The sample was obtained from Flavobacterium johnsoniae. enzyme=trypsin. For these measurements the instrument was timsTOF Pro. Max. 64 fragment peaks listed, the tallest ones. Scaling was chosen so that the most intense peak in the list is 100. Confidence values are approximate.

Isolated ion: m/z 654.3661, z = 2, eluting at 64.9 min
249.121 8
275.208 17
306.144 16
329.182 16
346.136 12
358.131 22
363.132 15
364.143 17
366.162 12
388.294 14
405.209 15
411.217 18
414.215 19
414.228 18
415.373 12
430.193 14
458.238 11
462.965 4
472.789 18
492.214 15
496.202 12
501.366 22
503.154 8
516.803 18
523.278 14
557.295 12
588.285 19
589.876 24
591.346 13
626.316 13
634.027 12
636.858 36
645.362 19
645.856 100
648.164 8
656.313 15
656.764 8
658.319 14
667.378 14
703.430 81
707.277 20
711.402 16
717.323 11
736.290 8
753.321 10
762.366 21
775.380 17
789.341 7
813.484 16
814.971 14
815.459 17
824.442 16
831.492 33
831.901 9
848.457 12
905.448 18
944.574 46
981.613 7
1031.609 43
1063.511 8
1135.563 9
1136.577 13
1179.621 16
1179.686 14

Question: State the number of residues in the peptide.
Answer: The peptide is 11 residues long.

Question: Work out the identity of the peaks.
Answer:
* 275.208 = y2 +KK
* 388.294 = y3 +I
* 703.430 = y6 +SDI
* 831.492 = y7 +Q
* 944.574 = y8 +L
* 472.789 = y8²⁺
* 1031.609 = y9 +S
* 364.143 = b3 +EFS
* 813.484 = y7-H2O
* 346.136 = b3-H2O
* 789.341 = b7-H2O
* 249.121 = a2
* 645.362 = p-H2O²⁺
* 645.856 = p-NH3²⁺
* 329.182 = internal SLQ

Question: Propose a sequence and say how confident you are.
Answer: EFSLQSDIIKK, 99%

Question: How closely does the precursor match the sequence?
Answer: Compared with the calculated m/z (654.3639), the error amounts to +3.3 ppm.

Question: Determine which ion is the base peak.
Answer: It is p-NH3²⁺ at m/z 645.856: the whole peptide after loss of ammonia.

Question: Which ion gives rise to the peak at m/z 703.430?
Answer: At m/z 703.430: y6, corresponding to the last 6 residues (SDIIKK), charge 1+.

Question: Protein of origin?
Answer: Iron complex outermembrane recepter protein (SAMN05444388_101540, A0A1M5GRV9), residues 736 to 746.